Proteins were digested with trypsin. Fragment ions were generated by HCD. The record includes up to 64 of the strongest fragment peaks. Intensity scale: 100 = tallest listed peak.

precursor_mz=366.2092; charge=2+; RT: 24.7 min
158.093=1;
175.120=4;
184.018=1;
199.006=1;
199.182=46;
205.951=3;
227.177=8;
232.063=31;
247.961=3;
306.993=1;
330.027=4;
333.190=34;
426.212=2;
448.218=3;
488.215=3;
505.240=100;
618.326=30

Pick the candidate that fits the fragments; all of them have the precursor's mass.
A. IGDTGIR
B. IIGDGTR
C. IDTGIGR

(B)

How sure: 0.99
Assignments: 158.09 y1-NH3, 175.12 y1, 199.18 a2, 227.18 b2, 333.19 y3, 448.22 y4, 488.22 y5-NH3, 505.24 y5, 618.33 y6